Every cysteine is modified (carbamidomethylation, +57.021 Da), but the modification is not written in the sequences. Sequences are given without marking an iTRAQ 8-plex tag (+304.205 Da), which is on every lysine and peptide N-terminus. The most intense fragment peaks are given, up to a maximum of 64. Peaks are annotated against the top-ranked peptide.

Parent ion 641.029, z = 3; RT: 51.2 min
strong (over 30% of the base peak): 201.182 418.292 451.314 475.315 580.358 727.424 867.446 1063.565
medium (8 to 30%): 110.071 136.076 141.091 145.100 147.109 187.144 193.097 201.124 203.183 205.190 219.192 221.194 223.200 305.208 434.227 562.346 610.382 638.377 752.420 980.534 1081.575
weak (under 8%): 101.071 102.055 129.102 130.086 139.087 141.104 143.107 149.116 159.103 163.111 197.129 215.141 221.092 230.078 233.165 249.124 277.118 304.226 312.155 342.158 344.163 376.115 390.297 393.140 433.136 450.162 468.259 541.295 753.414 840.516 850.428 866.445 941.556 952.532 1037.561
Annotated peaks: 451.314 is y1+ | 580.358 is y2+ | 727.424 is y3+ | 941.556 is y5+ | 418.292 is b1+ | 475.315 is b2+ | 638.377 is b3+ | 752.420 is b4+ | 867.446 is b5+ | 980.534 is b6+ | 1081.575 is b7+ | 562.346 is y2-H2O+ | 1063.565 is b7-H2O+ | 390.297 is a1+ | 610.382 is a3+ | 952.532 is a6+ | 193.097 is internal-GY-CO | 221.092 is internal-GY | 230.078 is internal-ND | 249.124 is internal-FE-CO | 277.118 is internal-FE | 393.140 is internal-YND | 450.162 is internal-GYND | 102.055 is E immonium | 136.076 is Y immonium | 305.208 is cleaved tag
Top candidate: LGYNDITIFEK
Match probability: 99%
Chemical formula: C75[13C]14H141N19[15N]2O25
Calculated monoisotopic mass: 1920.0818 Da
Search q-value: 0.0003
Measured neutral mass: 1920.065 Da

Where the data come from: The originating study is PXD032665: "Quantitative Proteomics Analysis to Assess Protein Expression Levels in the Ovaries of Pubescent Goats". The sample under study is from Capra hircus. Conditions of this sample: strain: Anhui white goat; material: ovary; itraq mix: prepubertal and pubertal ovaries. Enzyme used for proteolysis: trypsin. Which instrument? Q Exactive HF.